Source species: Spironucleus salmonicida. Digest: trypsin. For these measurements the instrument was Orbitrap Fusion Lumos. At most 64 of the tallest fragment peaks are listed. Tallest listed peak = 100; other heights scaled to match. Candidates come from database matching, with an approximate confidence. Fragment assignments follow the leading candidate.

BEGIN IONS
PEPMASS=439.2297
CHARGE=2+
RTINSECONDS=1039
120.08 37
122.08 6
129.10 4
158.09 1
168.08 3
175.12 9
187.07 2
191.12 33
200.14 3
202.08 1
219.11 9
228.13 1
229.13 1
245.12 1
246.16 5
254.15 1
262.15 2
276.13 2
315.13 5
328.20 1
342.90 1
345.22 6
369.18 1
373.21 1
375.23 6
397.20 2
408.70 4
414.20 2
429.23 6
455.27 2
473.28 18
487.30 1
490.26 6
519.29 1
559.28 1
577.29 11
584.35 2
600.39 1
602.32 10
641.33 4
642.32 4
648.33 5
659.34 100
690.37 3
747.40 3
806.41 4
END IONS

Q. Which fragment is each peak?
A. y1 at 175.12; y2 at 246.16; y3 at 345.22; y4 at 473.28; y5 at 602.32; y6 at 659.34; y7 at 806.41; b2 at 219.11; b3 at 276.13; y1-NH3 at 158.09; y2-NH3 at 229.13; y3-NH3 at 328.20; y4-H2O at 455.27; y6-H2O at 641.33; y6-NH3 at 642.32; a2 at 191.12; GE internal at 187.07; QV-CO internal at 200.14; QV internal at 228.13; GEQ internal at 315.13; GEQV internal at 414.20; F immonium at 120.08

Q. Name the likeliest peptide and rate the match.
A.
1. AFGEQVAR: 99%

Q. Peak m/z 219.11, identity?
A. m/z 219.11 = b2; the first 2 residues (AF), charge 1+.

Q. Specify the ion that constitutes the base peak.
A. The annotation at m/z 659.34 is y6, which stands for the last 6 residues (GEQVAR), charge 1+.

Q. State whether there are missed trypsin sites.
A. Count: 0.

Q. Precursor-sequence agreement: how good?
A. Using the theoretical m/z of 439.2300, one obtains an error of -0.6 ppm.